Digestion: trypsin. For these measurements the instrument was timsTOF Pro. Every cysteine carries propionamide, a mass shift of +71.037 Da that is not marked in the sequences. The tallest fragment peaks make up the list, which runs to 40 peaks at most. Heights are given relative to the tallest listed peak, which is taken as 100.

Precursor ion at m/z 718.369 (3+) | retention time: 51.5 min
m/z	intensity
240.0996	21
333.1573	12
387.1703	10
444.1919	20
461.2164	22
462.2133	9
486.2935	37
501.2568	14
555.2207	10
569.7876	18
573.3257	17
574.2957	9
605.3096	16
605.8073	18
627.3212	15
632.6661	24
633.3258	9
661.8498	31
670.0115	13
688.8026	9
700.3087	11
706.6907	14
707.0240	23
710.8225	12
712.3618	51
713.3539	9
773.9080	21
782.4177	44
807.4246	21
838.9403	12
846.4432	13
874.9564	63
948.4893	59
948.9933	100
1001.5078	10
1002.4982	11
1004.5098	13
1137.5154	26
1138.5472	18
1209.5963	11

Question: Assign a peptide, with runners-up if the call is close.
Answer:
1. EQFGQQLLAHGHYASPEIK	0.99

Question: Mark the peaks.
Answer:
ion	m/z
b2-H2O	240.0996
int(QFG)	333.1573
b3-H2O	387.1703
b4-H2O	444.1919
int(QFGQ)	461.2164
y4	486.2935
y9++	501.2568
y10++	569.7876
y5	573.3257
b11++	605.3096
b11++ iso1	605.8073
y17+++	632.6661
y12++	661.8498
b6-H2O	700.3087
precursor-H2O+++	712.3618
y14-NH3++	773.9080
y14++	782.4177
y7	807.4246
y15++	846.4432
y16++	874.9564
y17++	948.4893
y17++ iso1	948.9933
y9	1001.5078
y10	1138.5472
b11	1209.5963